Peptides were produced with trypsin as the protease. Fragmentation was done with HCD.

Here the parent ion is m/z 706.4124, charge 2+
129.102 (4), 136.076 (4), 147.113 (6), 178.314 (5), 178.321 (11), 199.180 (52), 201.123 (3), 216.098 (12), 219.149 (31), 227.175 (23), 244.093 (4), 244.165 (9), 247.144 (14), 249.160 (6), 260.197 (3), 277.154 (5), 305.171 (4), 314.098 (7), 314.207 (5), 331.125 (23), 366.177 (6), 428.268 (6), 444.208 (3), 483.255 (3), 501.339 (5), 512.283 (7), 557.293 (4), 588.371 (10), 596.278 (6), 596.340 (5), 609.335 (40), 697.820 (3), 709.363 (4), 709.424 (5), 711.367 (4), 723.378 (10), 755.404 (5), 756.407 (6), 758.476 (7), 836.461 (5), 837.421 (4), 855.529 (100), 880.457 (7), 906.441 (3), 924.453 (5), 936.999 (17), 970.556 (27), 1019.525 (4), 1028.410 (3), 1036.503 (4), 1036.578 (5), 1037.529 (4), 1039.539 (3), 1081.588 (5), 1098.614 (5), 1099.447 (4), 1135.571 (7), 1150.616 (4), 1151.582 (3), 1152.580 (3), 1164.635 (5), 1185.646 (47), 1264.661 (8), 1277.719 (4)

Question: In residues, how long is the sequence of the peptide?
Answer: 14 residues in total.

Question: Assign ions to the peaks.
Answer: 129.102 y(1)-H2O, 147.113 y(1), 199.180 a(2), 201.123 IS internal, 216.098 SQ internal, 227.175 b(2), 244.093 QD internal, 260.197 y(2), 314.207 b(3), 331.125 SQD internal, 428.268 y(9) 2+, 444.208 ISQD internal, 483.255 PGLSGA internal, 501.339 y(5), 557.293 b(5), 588.371 y(6), 711.367 b(7), 758.476 y(8), 855.529 y(9), 970.556 y(10), 1039.539 b(11), 1081.588 y(11)-NH3, 1098.614 y(11), 1185.646 y(12)

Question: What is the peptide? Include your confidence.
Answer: LISQDPGLSGALLK
Assignment confidence: 0.99
Likely co-fragmented peptide: FVLSNSGHIQSILNPPGNPK, charge 3, m/z 707.05; its peaks: 244.165 y(2), 247.144 b(2), 512.283 y(5), 609.335 y(6), 723.378 y(7), 836.461 y(8), 1036.578 y(10), 1164.635 y(11), 1277.719 y(12)